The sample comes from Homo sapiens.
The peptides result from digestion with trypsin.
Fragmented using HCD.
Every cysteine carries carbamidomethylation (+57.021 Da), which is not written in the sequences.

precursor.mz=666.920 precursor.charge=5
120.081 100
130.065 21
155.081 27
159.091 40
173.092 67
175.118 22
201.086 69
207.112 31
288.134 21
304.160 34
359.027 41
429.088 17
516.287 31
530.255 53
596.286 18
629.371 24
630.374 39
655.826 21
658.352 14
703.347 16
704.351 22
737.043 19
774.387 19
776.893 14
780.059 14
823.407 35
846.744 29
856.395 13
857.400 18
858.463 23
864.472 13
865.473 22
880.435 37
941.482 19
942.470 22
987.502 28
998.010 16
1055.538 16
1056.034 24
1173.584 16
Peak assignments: immonium F = 120.081; immonium W = 159.091; a2 = 173.092; y1 = 175.118; b2 = 201.086; internal WT = 288.134; y2 = 304.160; y4 = 530.255; y10++ = 655.826; y5 = 658.352; y18+++ = 737.043; y19+++ = 780.059; y21+++ = 846.744; y7 = 858.463; y22+++ = 880.435; y15++ = 941.482; y23+++ = 942.470; y8 = 987.502; y16++ = 998.010; y17++ = 1055.538; y17++ isotope = 1056.034; y9 = 1173.584
Proposed peptides:
* AEASFWTAEEVDLSKDIQHWESLKPEER - 99%
Mods: none | Elemental formula: C148H220N38O50 | Intensity explained: 62% | Bond coverage: 17 of 27 | From protein: Ribonucleoside-diphosphate reductase subunit M2 (RRM2, P31350) | Protein positions: 97-124 | Measured neutral mass: 3329.564 Da